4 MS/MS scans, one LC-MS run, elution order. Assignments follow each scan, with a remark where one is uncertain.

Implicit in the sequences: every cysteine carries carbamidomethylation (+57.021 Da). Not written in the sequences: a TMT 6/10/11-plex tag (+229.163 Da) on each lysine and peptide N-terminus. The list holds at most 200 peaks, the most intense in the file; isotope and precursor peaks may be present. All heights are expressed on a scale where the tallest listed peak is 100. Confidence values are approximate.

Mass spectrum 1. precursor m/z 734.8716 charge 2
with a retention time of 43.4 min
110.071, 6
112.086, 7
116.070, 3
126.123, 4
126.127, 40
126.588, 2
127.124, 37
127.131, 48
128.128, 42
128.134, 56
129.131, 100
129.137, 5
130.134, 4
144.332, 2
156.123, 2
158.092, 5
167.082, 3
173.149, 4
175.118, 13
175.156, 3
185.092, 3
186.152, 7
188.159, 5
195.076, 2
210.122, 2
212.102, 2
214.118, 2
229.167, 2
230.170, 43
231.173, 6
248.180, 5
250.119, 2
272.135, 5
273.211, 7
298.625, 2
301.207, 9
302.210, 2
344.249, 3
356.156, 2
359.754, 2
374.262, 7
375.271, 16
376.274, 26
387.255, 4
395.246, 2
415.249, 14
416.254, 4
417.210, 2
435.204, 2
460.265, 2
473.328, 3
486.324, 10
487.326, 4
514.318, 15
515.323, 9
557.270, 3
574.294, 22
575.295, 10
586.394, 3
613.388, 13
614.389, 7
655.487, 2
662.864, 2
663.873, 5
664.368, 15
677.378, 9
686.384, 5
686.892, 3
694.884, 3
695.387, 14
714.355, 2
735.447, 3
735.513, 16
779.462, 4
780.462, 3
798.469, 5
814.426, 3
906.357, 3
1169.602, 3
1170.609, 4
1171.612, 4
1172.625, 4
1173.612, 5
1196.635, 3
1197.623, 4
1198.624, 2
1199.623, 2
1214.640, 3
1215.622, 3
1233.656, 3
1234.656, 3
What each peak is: y1 175.12 | y5 574.29 | b1 301.21 | b2 415.25 | b3 514.32 | b4 613.39 | y1-NH3 158.09 | y2-NH3 272.14 | y5-NH3 557.27 | b10-H3PO4 1196.64 | a1 273.21 | a2 387.26 | a3 486.32 | Imm-R-NH3 112.09 | cleaved tag 230.17 | tag reporter 126.12 | tag reporter 126.13 | tag reporter 127.12 | tag reporter 127.13 | tag reporter 128.13 | tag reporter 128.13 | tag reporter 129.13 | tag reporter 129.14 | tag reporter 130.13 | cleaved tag isotope 231.17 | b1 isotope 302.21 | b2 isotope 416.25 | a3 isotope 487.33 | b3 isotope 515.32 | y5 isotope 575.30 | b4 isotope 614.39
Peptide: ANVVTT(+79.97)PSTNR, very likely, 85%; ANVVT(+79.97)TPSTNR, long shot, 10%
Calculated monoisotopic mass: 1467.7286 Da | Bonds covered: 6 of 10

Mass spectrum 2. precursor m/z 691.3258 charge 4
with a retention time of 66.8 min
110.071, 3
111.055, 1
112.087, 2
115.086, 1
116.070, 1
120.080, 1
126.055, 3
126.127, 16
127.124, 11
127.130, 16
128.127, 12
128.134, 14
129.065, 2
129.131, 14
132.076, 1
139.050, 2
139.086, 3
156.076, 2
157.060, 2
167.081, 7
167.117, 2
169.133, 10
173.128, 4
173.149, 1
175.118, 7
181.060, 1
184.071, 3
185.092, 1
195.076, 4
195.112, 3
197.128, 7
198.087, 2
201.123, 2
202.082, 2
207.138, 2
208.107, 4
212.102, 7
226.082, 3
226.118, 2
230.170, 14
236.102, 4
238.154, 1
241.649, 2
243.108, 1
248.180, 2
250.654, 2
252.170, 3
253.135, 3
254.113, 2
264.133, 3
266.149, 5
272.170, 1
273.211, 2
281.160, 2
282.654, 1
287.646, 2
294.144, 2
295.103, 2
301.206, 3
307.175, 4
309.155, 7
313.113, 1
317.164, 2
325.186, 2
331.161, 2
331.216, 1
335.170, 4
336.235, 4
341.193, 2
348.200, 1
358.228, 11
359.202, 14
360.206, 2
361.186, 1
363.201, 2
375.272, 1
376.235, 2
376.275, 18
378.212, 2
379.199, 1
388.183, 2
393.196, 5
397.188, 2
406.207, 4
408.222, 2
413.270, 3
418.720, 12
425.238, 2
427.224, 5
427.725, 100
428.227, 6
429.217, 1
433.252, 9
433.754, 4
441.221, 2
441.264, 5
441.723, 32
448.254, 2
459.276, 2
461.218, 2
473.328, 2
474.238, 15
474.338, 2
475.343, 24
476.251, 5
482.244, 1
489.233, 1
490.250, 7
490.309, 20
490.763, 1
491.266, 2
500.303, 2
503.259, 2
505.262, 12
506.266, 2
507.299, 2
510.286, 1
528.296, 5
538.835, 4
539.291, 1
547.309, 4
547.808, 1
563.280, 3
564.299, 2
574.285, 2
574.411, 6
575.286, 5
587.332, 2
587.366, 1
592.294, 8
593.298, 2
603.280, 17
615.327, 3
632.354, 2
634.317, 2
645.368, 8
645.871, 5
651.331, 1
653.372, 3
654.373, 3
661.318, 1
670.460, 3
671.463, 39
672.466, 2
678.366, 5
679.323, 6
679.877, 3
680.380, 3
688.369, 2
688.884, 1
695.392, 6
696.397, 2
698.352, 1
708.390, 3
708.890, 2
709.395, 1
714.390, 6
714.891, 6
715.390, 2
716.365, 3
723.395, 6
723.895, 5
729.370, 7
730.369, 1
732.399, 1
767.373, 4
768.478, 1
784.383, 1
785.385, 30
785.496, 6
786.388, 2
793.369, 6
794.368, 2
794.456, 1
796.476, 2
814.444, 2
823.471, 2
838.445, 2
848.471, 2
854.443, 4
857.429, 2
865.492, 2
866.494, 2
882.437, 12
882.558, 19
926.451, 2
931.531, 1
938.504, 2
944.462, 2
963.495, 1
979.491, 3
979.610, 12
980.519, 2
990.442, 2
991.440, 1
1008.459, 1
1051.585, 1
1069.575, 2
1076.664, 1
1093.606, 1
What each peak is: y1 175.12 | y3 359.20 | y6 2+ 397.19 | y8 2+ 482.24 | b1 301.21 | b2 358.23 | b3 505.26 | b4 592.29 | b5 679.32 | b6 793.37 | b8 1008.46 | y3-H2O 341.19 | y6-H3PO4 695.39 | y6-H3PO4 2+ 348.20 | y6-H2O 2+ 388.18 | y7-H3PO4 794.46 | y8-H3PO4 865.49 | y8-H3PO4 2+ 433.25 | y9-H3PO4 980.52 | y9-H3PO4 2+ 490.76 | y10-H3PO4 1093.61 | y10-H3PO4 2+ 547.31 | y12-H3PO4 2+ 645.37 | b3-CH4SO 441.26 | b4-CH4SO 528.30 | b4-H2O 574.29 | b5-CH4SO 615.33 | b5-H2O 661.32 | b6-CH4SO 729.37 | b7-CH4SO 857.43 | b8-CH4SO 944.46 | b8-H2O 990.44 | a1 273.21 | a4 564.30 | a5 651.33 | Imm-R-NH3 112.09 | cleaved tag 230.17 | tag reporter 126.13 | tag reporter 127.12 | tag reporter 127.13 | tag reporter 128.13 | tag reporter 128.13 | tag reporter 129.13 | y3 isotope 360.21 | y8-H3PO4 2+ isotope 433.75 | b3 isotope 506.27 | y10-H3PO4 2+ isotope 547.81 | b4 isotope 593.30 | y12-H3PO4 2+ isotope 645.87 | y6-H3PO4 isotope 696.40 | b6-CH4SO isotope 730.37 | b6 isotope 794.37 | y8-H3PO4 isotope 866.49 | b8-H2O isotope 991.44
Peptide: AGM(+15.99)SSNQSISS(+79.97)PVLDAVPRT(+79.97)PSR, toss-up, 55%; AGM(+15.99)SSNQS(+79.97)ISSPVLDAVPRT(+79.97)PSR, long shot, 20%; AGM(+15.99)SSNQSIS(+79.97)SPVLDAVPRT(+79.97)PSR, long shot, 10%; anything else, long shot, 15%

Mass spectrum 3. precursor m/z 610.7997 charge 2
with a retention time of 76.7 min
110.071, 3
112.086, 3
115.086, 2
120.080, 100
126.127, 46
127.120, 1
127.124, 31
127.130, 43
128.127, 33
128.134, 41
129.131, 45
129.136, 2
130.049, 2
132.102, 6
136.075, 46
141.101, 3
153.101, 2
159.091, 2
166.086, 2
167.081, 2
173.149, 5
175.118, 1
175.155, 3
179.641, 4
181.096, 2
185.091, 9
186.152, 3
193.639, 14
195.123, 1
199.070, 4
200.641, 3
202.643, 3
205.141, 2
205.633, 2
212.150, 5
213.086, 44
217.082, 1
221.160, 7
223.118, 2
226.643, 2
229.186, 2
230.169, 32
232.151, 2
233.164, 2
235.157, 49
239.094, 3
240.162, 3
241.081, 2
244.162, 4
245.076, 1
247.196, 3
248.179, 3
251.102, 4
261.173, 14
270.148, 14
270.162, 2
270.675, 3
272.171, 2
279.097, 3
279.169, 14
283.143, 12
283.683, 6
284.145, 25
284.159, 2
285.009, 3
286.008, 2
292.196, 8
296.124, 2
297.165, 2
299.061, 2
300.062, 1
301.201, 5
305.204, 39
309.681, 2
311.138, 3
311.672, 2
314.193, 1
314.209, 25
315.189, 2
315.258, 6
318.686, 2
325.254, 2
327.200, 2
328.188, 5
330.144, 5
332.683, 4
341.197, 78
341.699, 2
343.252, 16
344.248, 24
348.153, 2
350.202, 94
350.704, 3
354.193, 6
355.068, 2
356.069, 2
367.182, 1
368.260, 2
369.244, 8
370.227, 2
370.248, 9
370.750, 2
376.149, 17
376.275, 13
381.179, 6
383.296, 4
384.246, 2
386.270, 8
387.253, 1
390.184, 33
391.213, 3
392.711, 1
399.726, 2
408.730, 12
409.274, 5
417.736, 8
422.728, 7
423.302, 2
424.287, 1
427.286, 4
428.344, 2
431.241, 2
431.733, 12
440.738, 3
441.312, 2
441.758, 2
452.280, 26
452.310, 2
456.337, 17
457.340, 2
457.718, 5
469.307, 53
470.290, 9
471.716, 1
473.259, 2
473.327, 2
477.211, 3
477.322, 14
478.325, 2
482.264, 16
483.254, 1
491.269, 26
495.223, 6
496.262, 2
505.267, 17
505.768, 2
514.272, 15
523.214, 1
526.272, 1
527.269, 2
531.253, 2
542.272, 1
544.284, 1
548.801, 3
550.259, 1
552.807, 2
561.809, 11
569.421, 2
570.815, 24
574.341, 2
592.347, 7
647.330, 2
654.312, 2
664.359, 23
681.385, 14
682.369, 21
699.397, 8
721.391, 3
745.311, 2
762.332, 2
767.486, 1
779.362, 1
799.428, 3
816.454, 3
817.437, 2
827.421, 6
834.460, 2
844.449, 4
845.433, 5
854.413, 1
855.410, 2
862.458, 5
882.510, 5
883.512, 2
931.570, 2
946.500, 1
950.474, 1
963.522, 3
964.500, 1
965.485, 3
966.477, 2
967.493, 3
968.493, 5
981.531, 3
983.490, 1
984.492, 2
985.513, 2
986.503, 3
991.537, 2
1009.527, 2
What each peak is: y1 132.10 | y2 279.17 | y5 654.31 | b1 386.27 | b4 779.36 | b4 2+ 390.18 | b5 2+ 471.72 | b2-H3PO4 469.31 | b2-NH3 550.26 | b4-H3PO4 681.39 | b4-NH3 762.33 | b4-H3PO4 2+ 341.20 | b4-H2O 2+ 381.18 | b5-H3PO4 844.45 | b5-H3PO4 2+ 422.73 | b6-H3PO4 991.54 | b6-H3PO4 2+ 496.26 | parent-H3PO4 2+ 561.81 | int(PDY) 376.15 | Imm-R-NH3 112.09 | Imm-F 120.08 | Imm-Y 136.08 | cleaved tag 230.17 | tag reporter 126.13 | tag reporter 127.12 | tag reporter 127.12 | tag reporter 127.13 | tag reporter 128.13 | tag reporter 128.13 | tag reporter 129.13 | tag reporter 129.14 | b4-H3PO4 2+ isotope 341.70
Peptide: RT(+79.97)PDYFL, very likely, 90%
Calculated monoisotopic mass: 1219.5841 Da | Bonds covered: 5 of 6

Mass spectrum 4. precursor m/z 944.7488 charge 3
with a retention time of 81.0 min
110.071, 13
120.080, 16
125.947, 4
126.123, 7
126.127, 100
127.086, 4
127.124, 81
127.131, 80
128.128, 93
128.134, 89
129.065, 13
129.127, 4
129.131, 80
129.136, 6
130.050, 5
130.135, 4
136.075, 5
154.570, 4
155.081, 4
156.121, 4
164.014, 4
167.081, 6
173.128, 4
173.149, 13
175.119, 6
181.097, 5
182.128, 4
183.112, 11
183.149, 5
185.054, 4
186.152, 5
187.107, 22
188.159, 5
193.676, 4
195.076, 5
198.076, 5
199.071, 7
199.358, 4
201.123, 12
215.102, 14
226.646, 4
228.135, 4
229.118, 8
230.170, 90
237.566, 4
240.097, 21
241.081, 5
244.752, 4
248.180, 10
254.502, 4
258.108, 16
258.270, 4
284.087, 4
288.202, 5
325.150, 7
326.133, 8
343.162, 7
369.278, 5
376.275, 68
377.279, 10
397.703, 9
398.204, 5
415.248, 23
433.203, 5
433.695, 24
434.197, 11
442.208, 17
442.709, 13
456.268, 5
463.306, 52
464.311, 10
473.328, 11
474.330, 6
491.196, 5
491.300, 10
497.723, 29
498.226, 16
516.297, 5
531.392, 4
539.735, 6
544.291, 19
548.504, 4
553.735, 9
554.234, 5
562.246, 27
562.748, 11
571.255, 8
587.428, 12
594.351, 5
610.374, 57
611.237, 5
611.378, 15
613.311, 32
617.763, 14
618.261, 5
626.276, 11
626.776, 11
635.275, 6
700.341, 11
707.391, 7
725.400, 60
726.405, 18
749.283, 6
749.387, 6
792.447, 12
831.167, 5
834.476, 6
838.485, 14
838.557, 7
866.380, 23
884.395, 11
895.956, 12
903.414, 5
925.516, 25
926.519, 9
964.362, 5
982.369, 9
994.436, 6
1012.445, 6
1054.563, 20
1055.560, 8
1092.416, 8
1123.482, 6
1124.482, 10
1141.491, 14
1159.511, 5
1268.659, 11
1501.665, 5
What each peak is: y1 376.28 | y2 463.31 | y3 610.37 | y4 725.40 | y5 838.49 | y6 925.52 | y7 1054.56 | y9 1268.66 | b2 415.25 | b3 544.29 | y4-H2O 707.39 | b4-H3PO4 613.31 | b5-H3PO4 700.34 | b7-H3PO4 982.37 | a3 516.30 | int(QVD) 343.16 | Imm-F 120.08 | cleaved tag 230.17 | tag reporter 126.12 | tag reporter 126.13 | tag reporter 127.12 | tag reporter 127.13 | tag reporter 128.13 | tag reporter 128.13 | tag reporter 129.13 | tag reporter 129.13 | tag reporter 129.14 | tag reporter 130.14 | y1 isotope 377.28 | y2 isotope 464.31 | y3 isotope 611.38 | y4 isotope 726.41 | y6 isotope 926.52 | y7 isotope 1055.56
Peptide: GQES(+79.97)SS(+79.97)DQEQVDVESIDFSK, likely, 70%; GQESS(+79.97)S(+79.97)DQEQVDVESIDFSK, long shot, 25%

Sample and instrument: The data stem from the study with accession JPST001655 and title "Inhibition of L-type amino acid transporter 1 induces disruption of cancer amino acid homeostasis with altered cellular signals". The analysed material came from Homo sapiens. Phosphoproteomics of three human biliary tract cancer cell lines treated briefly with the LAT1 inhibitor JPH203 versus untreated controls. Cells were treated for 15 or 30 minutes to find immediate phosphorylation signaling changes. Recorded for this sample: material: biliary tract cancer cells; strain: KKU-100; time: 15 min; extract: Fe(III)-IMAC phosphopeptide enrichment. Proteolytic enzyme: trypsin. Tandem mass spectra were obtained on Q Exactive.